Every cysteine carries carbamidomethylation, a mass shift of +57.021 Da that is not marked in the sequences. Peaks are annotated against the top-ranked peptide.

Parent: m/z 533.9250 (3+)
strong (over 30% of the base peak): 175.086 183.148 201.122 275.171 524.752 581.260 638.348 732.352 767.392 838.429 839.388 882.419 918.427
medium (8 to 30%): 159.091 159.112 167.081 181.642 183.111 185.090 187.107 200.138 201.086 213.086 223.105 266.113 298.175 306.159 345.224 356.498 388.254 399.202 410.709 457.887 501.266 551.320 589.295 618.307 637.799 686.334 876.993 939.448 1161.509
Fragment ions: y2 275.171; y4 501.266; y10 1161.509; y10++ 581.260; y11++ 637.799; y12++ 686.334; y12+++ 457.887; a2 201.122; a3 298.175
Proposed peptide: EVPISYDAHSPEQK
Confidence: 90%
Modified residues: none; Monoisotopic mass: 1598.7577 Da; Mass error: -2.8 ppm; Share of listed intensity explained: 19%; Protein match: SAGA complex/NuA4 acetyltransferase complex subunit TRA1 (TRA1, P38811); Location: 61-74; Protein's organism: Saccharomyces cerevisiae; Measured neutral mass: 1598.753 Da; Residues the ladder does not order: E1-V2, S5-S10, P11-E12, Q13-K14

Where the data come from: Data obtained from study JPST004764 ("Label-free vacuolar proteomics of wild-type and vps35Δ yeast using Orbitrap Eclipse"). The origin of the sample is Saccharomyces cerevisiae. Sample conditions: strain: BY4741; material: isolated vacuoles; genotype: vps35 deletion; time: stationary phase. Protease for the digest: trypsin. Instrument and fragmentation method: Orbitrap Eclipse, HCD.